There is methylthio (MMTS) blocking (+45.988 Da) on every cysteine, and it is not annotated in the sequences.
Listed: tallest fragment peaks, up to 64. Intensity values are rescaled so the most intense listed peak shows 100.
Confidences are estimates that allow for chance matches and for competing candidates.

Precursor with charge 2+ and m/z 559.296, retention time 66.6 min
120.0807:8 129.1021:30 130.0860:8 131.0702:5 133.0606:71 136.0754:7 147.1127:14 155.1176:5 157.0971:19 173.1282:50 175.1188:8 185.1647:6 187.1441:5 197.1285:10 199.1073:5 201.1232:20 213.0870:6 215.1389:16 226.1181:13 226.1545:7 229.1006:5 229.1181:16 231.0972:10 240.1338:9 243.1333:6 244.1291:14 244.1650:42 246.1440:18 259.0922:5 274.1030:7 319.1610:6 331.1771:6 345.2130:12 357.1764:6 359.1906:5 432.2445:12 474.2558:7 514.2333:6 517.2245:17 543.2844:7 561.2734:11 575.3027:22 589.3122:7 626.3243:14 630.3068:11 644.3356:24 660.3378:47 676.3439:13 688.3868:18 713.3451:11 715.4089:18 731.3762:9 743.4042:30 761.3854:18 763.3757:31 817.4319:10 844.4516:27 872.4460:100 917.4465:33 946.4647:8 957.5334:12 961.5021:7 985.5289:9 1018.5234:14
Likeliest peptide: VGSLTPMLGDK, 99%
Modified residues: none; Formula: C48H84N12O16S; Monoisotopic mass: 1116.5849 Da; Intensity explained: 20%; Protein: SART-1 family protein DOT2 (AXG93_4776s1070, A0A176VUA6); Taxon: Marchantia polymorpha; Measured neutral mass: 1116.577 Da; Order not fixed by the main ion series: P6-M7, G9-D10
Ions assigned: y1 +K at 147.11, y3 +GD at 319.16, y4 +L at 432.24, y6 +PM at 660.34, y7 +T at 761.39, y9 +SL at 961.50, y10 +G at 1018.52, b2 +VG at 157.10, b3 +S at 244.13, y1-NH3 at 130.09, b3-H2O at 226.12, a2 at 129.10
Likely co-fragmented peptide: DKSADLTEELTETPK (3+, m/z 559.61): y2 at 244.17, y3 at 345.21, y4 at 474.26, b5 at 517.22, y5 at 575.30, b6 at 630.31, y6 at 688.39, y7 at 817.43

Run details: This sample is of Marchantia polymorpha origin. The proteins underwent trypsin digestion. Setup: Orbitrap Exploris 480, HCD.